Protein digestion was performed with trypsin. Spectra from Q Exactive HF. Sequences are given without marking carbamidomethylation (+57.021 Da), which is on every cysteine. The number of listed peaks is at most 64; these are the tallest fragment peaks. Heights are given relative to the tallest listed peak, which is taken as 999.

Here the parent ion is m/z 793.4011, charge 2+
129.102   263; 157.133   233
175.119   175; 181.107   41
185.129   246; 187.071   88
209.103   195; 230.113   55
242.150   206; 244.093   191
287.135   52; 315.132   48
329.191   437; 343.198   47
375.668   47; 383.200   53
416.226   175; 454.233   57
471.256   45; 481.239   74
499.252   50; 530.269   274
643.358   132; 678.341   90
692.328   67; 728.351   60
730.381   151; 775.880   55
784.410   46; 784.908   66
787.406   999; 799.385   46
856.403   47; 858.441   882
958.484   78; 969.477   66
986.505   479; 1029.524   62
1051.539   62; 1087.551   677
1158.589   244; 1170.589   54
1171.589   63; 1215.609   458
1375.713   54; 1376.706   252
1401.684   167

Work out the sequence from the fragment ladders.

The precursor appears at m/z 793.4011 with charge 2+; its neutral mass is 1584.788 Da.

y series, C-terminal residue first, counted from water plus a proton (19.018):
y1 175.119: +156.101 = R
y3 329.191: +154.072 = a gap that fits G + P (order open)
y4 416.226: +87.035 = S
y5 530.269: +114.043 = N
y6 643.358: +113.089 = L/I
y7 730.381: +87.023 = S
y8 787.406: +57.025 = G
y9 858.441: +71.035 = A
y10 986.505: +128.064 = Q
y11 1087.551: +101.046 = T
y12 1158.589: +71.038 = A
y13 1215.609: +57.020 = G
y 1401.684: +186.075 = a gap that fits W, or A + D, or E + G (order open)
Delta (MH+ - last y): 184.11 = a gap that fits A + L/I (order open)

b series, read from the N-terminus, starting from a proton (1.007):
b2 185.129: +184.122 = a gap that fits A + L/I (order open)
b3 242.150: +57.021 = G
b 499.252: +257.102 = a gap that fits A + W, or C(+57.02) + P, or E + Q (order open)
b 728.351: +229.099 = a gap that fits Q + T (order open)
b 799.385: +71.034 = A
b 856.403: +57.018 = G

The complement of y 1215.609 lies 129.04 from b 242.150: E

That gives [184.122]GEGATQAGSLNS[154.072]R; these steps do not settle the rest. Read L as L or I.

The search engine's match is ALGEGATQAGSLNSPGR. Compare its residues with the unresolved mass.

184.122: AL, 184.121 by calculation
154.072: PG, 154.074 by calculation
Its calculated mass is 1584.786 Da, and the precursor gives 1584.788.

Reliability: firm, 99%
Matched peaks:
y8	787.406
y9	858.441
y11	1087.551
y10	986.505
y13	1215.609
y3	329.191
y5	530.269
b2	185.129
y12	1158.589
a2	157.133
b3	242.150
GEG internal	244.093
y4	416.226
y1	175.119
y15	1401.684
y7	730.381
y6	643.358
GE internal	187.071
b6-H2O	481.239
y15-H2O^2+	692.328
y10-NH3	969.477
b13 isotope	1171.589
b8	728.351
TQ internal	230.113
b13	1170.589
b6	499.252
GEGA internal	315.132
b10	856.403
b9	799.385
a6	471.256